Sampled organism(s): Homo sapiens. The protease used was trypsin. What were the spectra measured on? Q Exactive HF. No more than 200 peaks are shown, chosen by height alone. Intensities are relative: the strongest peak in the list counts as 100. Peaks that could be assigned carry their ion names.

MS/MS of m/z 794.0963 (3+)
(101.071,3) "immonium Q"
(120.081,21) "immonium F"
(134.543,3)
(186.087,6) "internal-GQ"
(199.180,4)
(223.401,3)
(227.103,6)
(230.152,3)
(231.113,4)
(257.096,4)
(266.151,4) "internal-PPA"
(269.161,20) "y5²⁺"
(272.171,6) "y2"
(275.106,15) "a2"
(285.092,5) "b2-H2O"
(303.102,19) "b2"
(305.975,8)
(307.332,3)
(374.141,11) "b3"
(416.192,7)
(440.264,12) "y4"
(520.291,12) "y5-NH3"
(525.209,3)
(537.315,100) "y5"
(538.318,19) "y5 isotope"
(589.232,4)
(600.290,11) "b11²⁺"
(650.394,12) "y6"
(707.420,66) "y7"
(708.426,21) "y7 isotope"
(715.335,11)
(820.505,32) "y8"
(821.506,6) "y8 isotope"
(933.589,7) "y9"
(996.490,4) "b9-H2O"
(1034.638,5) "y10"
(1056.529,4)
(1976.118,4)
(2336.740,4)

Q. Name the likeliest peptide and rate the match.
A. [Delta:H(2)C(2)]-EM[Oxidation]AGDNKLLGQFTLIGIPPAPR
How sure: 0.90

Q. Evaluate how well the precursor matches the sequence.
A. The deviation from the calculated m/z of 794.0946 is +2.1 ppm.

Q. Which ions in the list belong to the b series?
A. b2, b3 and b11.

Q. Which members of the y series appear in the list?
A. y2, y4, y5, y6, y7, y8, y9 and y10.

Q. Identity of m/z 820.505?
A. That's y8 at m/z 820.505, in other words the last 8 residues (IGIPPAPR), charge 1+.